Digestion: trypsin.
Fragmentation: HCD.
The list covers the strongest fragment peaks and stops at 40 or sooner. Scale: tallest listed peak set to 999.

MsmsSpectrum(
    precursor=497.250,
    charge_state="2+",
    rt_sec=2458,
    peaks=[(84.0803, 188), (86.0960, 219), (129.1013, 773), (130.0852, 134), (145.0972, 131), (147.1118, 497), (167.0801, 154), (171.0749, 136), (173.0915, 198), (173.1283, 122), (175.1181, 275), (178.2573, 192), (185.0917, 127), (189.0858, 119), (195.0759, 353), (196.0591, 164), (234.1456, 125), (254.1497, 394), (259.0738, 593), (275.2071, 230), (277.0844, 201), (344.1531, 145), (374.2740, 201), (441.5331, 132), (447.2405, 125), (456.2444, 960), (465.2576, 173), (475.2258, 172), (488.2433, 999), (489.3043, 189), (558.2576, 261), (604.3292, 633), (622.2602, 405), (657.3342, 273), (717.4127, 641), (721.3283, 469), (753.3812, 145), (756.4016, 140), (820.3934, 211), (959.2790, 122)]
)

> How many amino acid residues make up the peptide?
8 residues long.

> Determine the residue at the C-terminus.
Residue: lysine (K).

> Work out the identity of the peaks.
* 147.1118 = y1
* 275.2071 = y2
* 374.2740 = y3
* 489.3043 = y4
* 604.3292 = y5
* 717.4127 = y6
* 277.0844 = b2
* 129.1013 = y1-18
* 130.0852 = y1-17
* 259.0738 = b2-18
* 488.2433 = precursor-18^2
* 84.0803 = K-17 immonium
* 86.0960 = L/I immonium

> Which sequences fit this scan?
EM[Oxidation]IDDVKK - 99%
Probably mixed in: ATVVM[Oxidation]QGDR [z=2] - b2 173.0915, y1 175.1181, y4 475.2258, y5 622.2602, y6 721.3283, y7 820.3934